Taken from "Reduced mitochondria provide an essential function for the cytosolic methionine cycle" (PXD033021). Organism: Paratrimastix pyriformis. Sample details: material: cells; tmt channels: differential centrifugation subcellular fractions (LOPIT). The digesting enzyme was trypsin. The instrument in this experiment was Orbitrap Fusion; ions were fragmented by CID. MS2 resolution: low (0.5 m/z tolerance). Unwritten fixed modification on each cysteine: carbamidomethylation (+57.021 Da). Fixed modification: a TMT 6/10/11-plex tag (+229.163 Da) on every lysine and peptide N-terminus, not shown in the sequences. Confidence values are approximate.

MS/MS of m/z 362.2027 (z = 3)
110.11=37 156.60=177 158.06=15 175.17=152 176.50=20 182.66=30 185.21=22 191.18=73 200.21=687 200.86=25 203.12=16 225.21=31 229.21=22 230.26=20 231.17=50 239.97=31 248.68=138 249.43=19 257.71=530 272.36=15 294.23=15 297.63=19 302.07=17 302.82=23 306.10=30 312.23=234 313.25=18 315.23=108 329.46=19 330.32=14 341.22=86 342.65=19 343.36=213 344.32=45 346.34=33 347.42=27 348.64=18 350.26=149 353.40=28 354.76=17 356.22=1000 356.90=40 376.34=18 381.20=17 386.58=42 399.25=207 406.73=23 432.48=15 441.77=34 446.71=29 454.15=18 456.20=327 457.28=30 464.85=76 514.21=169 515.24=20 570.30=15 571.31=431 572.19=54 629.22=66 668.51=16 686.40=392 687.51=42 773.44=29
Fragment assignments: y1 +R (175.17) | y2 +H (312.23) | y2(2+) (156.60) | y3 +S (399.25) | y3(2+) (200.21) | y4 +D (514.21) | y4(2+) (257.71) | y5 +D (629.22) | b1 +L (343.36) | b3 +LD (571.31) | b4 +D (686.40) | b5 +S (773.44) | y4-H2O(2+) (248.68) | a1 or y5(2+) (315.23) | b6(2+) or b2 (456.20) | precursor-H2O(3+) (356.22) | H immonium (110.11) | y4 isotope (515.24) | b3 isotope (572.19) | b4 isotope (687.51)
Putative peptide: LLDDSHR, probability 0.99
Mods: only the fixed ones; Error: -1.2 ppm; Matched intensity: 79%; Bond coverage: 6 of 6; Protein: AAA ATPase midasin (PAPYR_4090, A0ABQ8UKG5)